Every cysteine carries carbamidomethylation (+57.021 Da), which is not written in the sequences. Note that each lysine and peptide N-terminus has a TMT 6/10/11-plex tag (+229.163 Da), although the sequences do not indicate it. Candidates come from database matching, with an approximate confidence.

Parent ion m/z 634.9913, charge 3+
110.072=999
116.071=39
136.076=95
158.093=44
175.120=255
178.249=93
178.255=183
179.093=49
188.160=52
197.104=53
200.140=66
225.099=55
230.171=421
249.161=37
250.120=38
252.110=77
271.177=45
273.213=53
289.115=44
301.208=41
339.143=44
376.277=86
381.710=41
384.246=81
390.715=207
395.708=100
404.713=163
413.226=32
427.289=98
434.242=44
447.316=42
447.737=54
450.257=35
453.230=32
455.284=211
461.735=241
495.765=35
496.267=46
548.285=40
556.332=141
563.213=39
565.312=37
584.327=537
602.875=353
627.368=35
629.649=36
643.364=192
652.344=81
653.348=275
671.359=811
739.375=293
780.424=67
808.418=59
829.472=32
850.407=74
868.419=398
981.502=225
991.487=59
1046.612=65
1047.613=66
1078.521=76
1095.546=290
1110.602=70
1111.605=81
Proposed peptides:
- PGAESHNIESSNYIR (secure, 99%)
Mods: only the fixed ones
Elemental formula: C78[13C]4H128N23[15N]O28
Theoretical neutral mass: 1901.9434 Da
Precursor mass error: +4.5 ppm
Backbone bonds with an ion: 11 of 14
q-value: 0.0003
Source protein: Peptidase U32 (Dhaf_3558, B8FQB5)
Residues: 314-328
Neutral mass: 1901.952 Da
Fragment annotation:
| m/z | ion |
|---|---|
| 110.07 | H immonium |
| 136.08 | Y immonium |
| 158.09 | y1-NH3 |
| 175.12 | y1 |
| 197.10 | int. SH-CO |
| 225.10 | int. SH |
| 230.17 | cleaved tag |
| 252.11 | int. HN |
| 271.18 | y2-NH3 |
| 289.12 | int. SSN |
| 339.14 | int. SHN |
| 384.25 | b2 |
| 395.71 | b6-H2O++ |
| 404.71 | b6++ |
| 427.29 | a3 |
| 434.24 | y3-NH3 |
| 455.28 | b3 |
| 461.74 | b7++ |
| 556.33 | a4 |
| 565.31 | y4 |
| 584.33 | b4 |
| 643.36 | a5 |
| 652.34 | y5 |
| 653.35 | b5-H2O |
| 671.36 | b5 |
| 739.38 | y6 |
| 780.42 | a6 |
| 808.42 | b6 |
| 850.41 | y7-H2O |
| 868.42 | y7 |
| 981.50 | y8 |
| 1078.52 | y9-NH3 |
| 1095.55 | y9 |

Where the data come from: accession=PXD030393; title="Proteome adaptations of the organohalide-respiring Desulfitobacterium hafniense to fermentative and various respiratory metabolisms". The sample is from Desulfitobacterium hafniense DCB-2. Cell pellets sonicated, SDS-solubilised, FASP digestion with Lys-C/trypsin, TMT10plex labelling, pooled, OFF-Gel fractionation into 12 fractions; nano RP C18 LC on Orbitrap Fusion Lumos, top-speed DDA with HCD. Conditions of this sample: strain: DCB-2; material: cells; extract: OFF-Gel peptide fraction; fraction: 05. Digestion of the proteins employed trypsin. Instrument = Orbitrap Fusion Lumos; fragmentation = HCD.